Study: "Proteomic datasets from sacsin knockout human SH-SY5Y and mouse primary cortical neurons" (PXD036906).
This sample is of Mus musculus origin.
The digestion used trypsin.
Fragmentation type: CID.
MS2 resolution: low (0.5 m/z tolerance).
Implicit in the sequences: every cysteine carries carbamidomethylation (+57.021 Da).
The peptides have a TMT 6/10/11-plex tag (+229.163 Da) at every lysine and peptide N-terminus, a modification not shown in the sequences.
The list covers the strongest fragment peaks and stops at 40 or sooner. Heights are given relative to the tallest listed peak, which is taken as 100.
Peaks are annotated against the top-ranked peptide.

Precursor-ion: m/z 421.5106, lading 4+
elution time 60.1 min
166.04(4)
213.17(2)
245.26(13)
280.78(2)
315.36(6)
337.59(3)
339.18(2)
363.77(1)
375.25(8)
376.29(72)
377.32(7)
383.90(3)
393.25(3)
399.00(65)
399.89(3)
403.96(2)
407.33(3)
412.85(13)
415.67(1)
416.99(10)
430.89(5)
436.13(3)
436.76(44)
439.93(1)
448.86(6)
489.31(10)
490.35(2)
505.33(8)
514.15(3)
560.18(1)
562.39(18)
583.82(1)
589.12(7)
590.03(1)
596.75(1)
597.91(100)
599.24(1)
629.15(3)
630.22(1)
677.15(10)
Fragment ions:
y1 +K	376.29
y2 +L	489.31
y2^2+	245.26
y3^2+ +A	280.78
y10^2+	677.15
b5^2+	399.00
b6^2+ +V	448.86
b7^2+ +I	505.33
b8^2+ +N	562.39
b9^2+ +A	597.91
prec-H2O^4+	416.99
y1 isotope	377.32
y2 isotope	490.35
Best match: THIDTVINALK - 0.99
Mods: only the fixed ones; Molecular formula: C70[13C]8H133N17[15N]2O21; Monoisotopic mass: 1682.0133 Da; Mass error: +0.0 ppm; Matched intensity: 72%; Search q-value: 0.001; From protein: AP-2 complex subunit alpha-1 (Ap2a1, P17426); Organism: Mus musculus; Residues whose order the peaks leave open: H2-T5